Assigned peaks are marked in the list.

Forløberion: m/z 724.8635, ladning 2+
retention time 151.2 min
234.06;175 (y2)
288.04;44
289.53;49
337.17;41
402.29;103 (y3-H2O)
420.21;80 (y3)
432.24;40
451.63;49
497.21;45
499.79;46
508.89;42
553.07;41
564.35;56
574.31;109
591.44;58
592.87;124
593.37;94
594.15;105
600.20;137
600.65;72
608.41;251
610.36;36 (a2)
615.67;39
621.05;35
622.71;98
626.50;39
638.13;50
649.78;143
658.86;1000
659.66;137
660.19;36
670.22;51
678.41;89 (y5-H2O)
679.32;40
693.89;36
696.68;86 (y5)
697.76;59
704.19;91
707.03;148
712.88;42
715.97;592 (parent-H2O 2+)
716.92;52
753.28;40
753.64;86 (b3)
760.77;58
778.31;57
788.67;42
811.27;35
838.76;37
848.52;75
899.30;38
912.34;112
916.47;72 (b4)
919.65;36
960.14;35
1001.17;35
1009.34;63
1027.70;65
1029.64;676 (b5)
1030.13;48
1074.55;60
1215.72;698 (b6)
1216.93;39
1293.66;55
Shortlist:
#1 [+304.2071]-WFDYLWTN | strong
Modified residues: a TMTpro tag on the N-terminus
Chemical formula: C66[13C]7H94N12[15N]2O17
Error: +1.9 ppm
Intensity explained: 38%
Bonds covered: 4 of 7
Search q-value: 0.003
Neutral mass: 1447.712 Da
Order not shown by the fragments: W1-D3, T7-N8

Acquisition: The sample was obtained from Mus musculus. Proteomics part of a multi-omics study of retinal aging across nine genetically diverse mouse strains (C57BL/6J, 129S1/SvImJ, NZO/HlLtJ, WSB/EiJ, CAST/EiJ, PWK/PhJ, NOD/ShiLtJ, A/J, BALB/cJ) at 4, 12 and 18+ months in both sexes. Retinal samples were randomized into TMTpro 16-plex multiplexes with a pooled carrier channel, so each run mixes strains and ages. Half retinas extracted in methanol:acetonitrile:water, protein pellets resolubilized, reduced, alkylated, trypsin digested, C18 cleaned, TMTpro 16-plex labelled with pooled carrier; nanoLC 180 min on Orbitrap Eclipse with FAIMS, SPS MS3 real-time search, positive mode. Experimental condition: material: retina; mixed conditions: nine mouse strains at 4, 12 and 18 months, both sexes, plus pooled carrier channel. enzyme=trypsin. Instrument = Orbitrap Eclipse; fragmentation = CID. MS2 resolution: low (0.5 m/z tolerance).